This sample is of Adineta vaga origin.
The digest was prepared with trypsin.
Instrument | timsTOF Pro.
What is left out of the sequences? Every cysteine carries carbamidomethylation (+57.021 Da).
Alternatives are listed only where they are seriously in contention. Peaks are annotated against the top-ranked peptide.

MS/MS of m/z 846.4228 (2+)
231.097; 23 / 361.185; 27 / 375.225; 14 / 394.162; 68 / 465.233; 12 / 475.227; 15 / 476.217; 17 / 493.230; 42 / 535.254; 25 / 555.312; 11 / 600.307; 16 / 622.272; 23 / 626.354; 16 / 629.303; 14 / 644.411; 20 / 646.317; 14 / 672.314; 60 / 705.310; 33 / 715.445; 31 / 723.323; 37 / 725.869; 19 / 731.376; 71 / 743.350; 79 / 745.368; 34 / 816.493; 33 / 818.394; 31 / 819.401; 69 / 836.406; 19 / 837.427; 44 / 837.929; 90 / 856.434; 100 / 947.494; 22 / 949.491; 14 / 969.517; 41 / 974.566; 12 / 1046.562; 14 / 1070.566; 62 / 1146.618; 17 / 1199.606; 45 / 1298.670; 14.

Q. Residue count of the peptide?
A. 14 residues.

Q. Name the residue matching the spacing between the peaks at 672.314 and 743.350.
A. With a residue mass of 71.037, alanine (A) matches the gap of 71.036.

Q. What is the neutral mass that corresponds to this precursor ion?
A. From (m/z − 1.00728) × 2 we get 1690.831 Da.

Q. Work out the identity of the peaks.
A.
| m/z | ion |
|---|---|
| 856.43 | y7 |
| 743.35 | y6 |
| 731.38 | y12(2+) |
| 394.16 | b3 |
| 1070.57 | y9 |
| 672.31 | y5 |
| 1199.61 | y10 |
| 493.23 | b4 |
| 969.52 | y8 |
| 723.32 | b6 |
| 705.31 | b6-18 |
| 818.39 | b7-18 |
| 535.25 | y4 |
| 231.10 | b2 |
| 622.27 | b5 |
| 836.41 | b7 |
| 600.31 | y10(2+) |
| 375.23 | y3 |
| 949.49 | b8 |
| 1298.67 | y11 |
| 465.23 | a4 |

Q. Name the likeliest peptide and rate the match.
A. TEYVETIIAHCIDK - near certain, 99%

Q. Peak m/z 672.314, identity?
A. What appears at m/z 672.314 is y5, namely the last 5 residues (HCIDK), charge 1+.

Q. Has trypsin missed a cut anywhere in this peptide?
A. None were missed.

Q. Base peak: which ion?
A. m/z 856.434 represents y7, namely the last 7 residues (IAHCIDK), charge 1+.